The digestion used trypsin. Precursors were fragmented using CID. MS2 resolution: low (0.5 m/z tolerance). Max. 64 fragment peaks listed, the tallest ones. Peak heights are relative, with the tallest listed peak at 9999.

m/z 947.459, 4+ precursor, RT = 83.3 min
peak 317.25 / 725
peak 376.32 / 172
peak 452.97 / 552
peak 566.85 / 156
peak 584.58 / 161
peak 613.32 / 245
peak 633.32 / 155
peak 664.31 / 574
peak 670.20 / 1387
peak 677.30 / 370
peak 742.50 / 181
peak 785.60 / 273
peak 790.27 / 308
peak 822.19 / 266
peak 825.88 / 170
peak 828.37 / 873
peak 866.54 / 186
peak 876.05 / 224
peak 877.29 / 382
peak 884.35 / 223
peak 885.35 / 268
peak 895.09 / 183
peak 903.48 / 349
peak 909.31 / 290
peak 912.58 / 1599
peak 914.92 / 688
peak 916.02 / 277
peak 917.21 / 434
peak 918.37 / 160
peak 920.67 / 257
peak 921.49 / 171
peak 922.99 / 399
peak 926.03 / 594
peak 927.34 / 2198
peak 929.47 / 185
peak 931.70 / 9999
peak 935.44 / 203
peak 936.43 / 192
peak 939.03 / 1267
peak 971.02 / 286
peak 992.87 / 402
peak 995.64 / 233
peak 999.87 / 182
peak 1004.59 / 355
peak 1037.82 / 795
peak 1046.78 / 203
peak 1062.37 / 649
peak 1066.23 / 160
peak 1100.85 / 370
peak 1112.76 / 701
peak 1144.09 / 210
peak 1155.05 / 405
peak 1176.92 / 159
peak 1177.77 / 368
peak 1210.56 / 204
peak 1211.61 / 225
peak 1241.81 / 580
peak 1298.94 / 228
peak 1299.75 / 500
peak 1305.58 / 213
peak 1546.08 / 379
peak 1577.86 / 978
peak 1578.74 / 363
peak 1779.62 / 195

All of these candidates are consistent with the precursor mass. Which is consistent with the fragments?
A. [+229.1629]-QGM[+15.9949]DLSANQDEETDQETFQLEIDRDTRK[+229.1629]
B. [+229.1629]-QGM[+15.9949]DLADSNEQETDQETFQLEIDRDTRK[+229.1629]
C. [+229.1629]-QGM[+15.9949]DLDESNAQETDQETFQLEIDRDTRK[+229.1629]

A, namely [+229.1629]-QGM[+15.9949]DLSANQDEETDQETFQLEIDRDTRK[+229.1629].

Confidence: 99%
Marked peaks: 633.32 (y3+), 317.25 (y3++), 452.97 (y5++), 876.05 (y12++), 1004.59 (y14++), 670.20 (y14+++), 1112.76 (y16++), 1241.81 (y18++), 828.37 (y18+++), 1298.94 (y19++), 677.30 (b4+), 790.27 (b5+), 877.29 (b6+), 1062.37 (b8+), 1305.58 (b10+), 1779.62 (b14+), 1577.86 (b25++)